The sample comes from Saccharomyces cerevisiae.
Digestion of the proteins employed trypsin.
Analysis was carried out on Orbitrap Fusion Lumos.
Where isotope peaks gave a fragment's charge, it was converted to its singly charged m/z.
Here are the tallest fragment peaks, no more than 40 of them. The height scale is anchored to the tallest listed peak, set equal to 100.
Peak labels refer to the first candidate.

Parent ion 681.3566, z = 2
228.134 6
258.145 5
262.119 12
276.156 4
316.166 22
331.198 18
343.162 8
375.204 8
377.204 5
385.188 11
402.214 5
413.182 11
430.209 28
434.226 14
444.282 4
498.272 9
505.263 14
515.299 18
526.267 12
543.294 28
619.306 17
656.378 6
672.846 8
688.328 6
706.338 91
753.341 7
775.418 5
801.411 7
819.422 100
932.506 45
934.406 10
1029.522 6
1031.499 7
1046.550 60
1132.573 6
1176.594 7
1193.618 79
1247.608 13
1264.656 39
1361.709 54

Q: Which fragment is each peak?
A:
228.134  internal NL
258.145  y2-H2O
262.119  internal FN
276.156  y2
316.166  b3
375.204  internal FNL
377.204  y3
402.214  a4
413.182  b4-NH3
430.209  b4
434.226  y4
505.263  y5
515.299  a5
526.267  b5-NH3
543.294  b5
619.306  y6
656.378  b6
672.846  precursor-NH3(2+)
688.328  y7-H2O
706.338  y7
801.411  y8-H2O
819.422  y8
932.506  y9
1029.522  y10-NH3
1046.550  y10
1176.594  y11-NH3
1193.618  y11
1264.656  y12
1361.709  precursor

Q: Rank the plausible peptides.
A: PAFNLISNAGTEK
Estimated confidence: near certain